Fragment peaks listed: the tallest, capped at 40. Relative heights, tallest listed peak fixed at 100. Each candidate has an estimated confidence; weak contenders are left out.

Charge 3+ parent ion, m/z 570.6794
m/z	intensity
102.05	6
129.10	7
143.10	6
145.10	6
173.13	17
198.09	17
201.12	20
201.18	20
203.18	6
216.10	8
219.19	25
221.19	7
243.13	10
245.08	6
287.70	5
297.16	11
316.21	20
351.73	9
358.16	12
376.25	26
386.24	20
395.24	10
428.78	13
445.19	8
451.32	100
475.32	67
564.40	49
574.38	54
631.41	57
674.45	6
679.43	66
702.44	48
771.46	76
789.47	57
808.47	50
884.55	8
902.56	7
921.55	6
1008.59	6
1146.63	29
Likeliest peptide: [+304.2054]-AVVGASLEDIK[+304.2054] [very strong]
Bonds covered: 10 of 10
Observed mass: 1709.016 Da
Order not shown by the fragments: none
Matched peaks: 102.05 imm E, 173.13 internal SL-CO, 198.09 internal GAS-H2O, 201.12 internal SL, 216.10 internal GAS, 243.13 internal LE, 245.08 internal ED, 358.16 internal LED, 376.25 b1, 445.19 internal SLED, 451.32 y1, 475.32 b2, 564.40 y2, 574.38 b3, 631.41 b4, 674.45 a5, 679.43 y3, 702.44 b5, 771.46 b6-H2O, 789.47 b6, 808.47 y4, 884.55 b7-H2O, 902.56 b7, 921.55 y5, 1008.59 y6, 1146.63 b9

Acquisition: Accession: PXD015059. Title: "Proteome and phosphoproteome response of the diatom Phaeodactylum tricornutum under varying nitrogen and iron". This one is from Phaeodactylum tricornutum. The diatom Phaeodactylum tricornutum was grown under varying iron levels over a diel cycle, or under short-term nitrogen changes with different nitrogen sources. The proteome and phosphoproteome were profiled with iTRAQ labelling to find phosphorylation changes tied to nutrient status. Sample details: material: cells; fraction: fraction 4. Instrument for these spectra: LTQ Orbitrap Velos.